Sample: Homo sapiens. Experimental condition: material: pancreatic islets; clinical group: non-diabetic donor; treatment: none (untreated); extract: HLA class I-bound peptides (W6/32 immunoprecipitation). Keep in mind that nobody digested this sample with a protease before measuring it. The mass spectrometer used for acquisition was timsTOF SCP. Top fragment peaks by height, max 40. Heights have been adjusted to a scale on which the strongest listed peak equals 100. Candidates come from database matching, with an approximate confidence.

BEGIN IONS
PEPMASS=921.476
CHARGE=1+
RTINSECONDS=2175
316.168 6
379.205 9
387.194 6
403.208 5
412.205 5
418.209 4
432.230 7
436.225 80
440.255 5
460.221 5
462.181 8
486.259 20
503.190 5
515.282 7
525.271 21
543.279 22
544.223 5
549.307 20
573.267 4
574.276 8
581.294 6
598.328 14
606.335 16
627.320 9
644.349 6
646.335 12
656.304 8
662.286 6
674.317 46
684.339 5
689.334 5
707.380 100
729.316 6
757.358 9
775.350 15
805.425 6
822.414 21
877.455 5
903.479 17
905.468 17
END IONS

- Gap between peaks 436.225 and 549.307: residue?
  gap=113.082; residue=leucine or isoleucine (L/I); residue mass=113.084

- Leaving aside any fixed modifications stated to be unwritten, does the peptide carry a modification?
  Nope.

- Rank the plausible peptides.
  VDTGIGMTK - secure, 99%

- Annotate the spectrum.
  379.205 [y3], 387.194 [internal DTGI], 403.208 [internal IGMT], 418.209 [y4-H2O], 436.225 [y4], 486.259 [b5], 515.282 [a6], 525.271 [b6-H2O], 543.279 [b6], 549.307 [y5], 606.335 [y6], 646.335 [a7], 656.304 [b7-H2O], 674.317 [b7], 707.380 [y7], 757.358 [b8-H2O], 775.350 [b8], 822.414 [y8], 903.479 [parent-H2O]